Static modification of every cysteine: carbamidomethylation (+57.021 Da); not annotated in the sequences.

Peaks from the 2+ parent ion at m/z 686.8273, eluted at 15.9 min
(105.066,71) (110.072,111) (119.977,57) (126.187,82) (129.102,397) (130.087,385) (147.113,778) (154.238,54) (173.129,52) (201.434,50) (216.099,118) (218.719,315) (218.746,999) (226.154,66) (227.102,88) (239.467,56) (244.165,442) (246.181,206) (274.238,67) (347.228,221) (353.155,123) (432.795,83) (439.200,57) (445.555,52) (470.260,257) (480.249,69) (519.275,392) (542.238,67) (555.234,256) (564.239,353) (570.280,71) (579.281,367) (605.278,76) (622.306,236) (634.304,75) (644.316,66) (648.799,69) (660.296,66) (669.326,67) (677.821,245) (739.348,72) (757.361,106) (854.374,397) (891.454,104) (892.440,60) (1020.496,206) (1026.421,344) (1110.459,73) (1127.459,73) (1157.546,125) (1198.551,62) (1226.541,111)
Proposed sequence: SQHETRDGDTVK
Match probability: 0.95
Modifications: none
Theoretical neutral mass: 1371.6379 Da
Share of listed intensity explained: 60%
Bonds covered: 8 of 11
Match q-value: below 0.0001
Organism: Drosophila melanogaster
Neutral mass: 1371.640 Da
Residues the ladder does not order: S1-Q2, T5-R6, G8-D9
Explained peaks: 110.072: immonium H, 129.102: y1-H2O, 130.087: y1-NH3, 147.113: y1, 216.099: b2, 246.181: y2, 347.228: y3, 353.155: b3, 519.275: y5, 555.234: b10-H2O^2+, 564.239: b10^2+, 570.280: y10-H2O^2+, 579.281: y10^2+, 634.304: y6, 677.821: p-H2O^2+, 739.348: b6, 854.374: b7, 891.454: y8, 1020.496: y9, 1026.421: b9, 1127.459: b10, 1157.546: y10, 1198.551: a11, 1226.541: b11

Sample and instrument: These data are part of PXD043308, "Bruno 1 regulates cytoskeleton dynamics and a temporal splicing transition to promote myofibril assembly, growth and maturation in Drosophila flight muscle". In terms of species, the sample is from Drosophila melanogaster. The sample: material: flight muscle. The proteins underwent trypsin digestion. MS/MS on Q Exactive HF, fragmentation by HCD.